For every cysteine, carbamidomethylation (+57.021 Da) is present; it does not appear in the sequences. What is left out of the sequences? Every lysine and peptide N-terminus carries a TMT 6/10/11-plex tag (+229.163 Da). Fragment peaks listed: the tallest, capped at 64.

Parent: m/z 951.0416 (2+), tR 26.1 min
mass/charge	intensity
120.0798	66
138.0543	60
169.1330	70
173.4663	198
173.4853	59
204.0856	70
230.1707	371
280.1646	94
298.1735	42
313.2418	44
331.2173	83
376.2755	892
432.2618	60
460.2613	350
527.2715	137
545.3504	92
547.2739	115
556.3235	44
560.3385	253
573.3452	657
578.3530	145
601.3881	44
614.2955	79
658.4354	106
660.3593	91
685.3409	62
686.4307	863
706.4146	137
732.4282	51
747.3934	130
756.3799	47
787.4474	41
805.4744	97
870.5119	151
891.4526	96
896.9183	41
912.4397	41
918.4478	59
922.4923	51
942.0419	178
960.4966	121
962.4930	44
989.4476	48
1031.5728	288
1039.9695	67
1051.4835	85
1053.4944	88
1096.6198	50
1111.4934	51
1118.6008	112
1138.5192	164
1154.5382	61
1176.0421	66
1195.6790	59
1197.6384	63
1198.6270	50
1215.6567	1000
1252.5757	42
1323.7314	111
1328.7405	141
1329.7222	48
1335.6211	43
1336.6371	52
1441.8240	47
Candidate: TELLPSPEVQW[+15.9949]K
Confidence: 90%
Modified residues: oxidation on W11; Molecular formula: C82[13C]8H143N17[15N]2O25; Mass error: -1.3 ppm; Backbone bonds with an ion: 10 of 11; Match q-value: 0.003; Order not fixed by the main ion series: P7-E8
Peak assignments:
- 230.1707: cleaved tag
- 280.1646: int(LPS-H2O)
- 298.1735: int(LPS)
- 331.2173: b1
- 376.2755: y1
- 432.2618: a2
- 460.2613: b2
- 545.3504: a3
- 560.3385: y2-H2O
- 573.3452: b3
- 578.3530: y2
- 658.4354: a4
- 686.4307: b4
- 706.4146: y3
- 805.4744: y4
- 870.5119: b6
- 942.0419: p-H2O^2+
- 1031.5728: y6
- 1096.6198: b8
- 1118.6008: y7
- 1195.6790: b9
- 1197.6384: y8-H2O
- 1198.6270: y8-NH3
- 1215.6567: y8
- 1323.7314: b10
- 1328.7405: y9
- 1441.8240: y10

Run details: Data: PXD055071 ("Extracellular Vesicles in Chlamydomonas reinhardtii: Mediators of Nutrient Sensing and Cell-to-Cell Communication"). The analysed material came from Chlamydomonas reinhardtii. Sample details: material: extracellular vesicles from culture medium. Protease used: trypsin. Fragmentation by HCD; spectra measured on Orbitrap Fusion.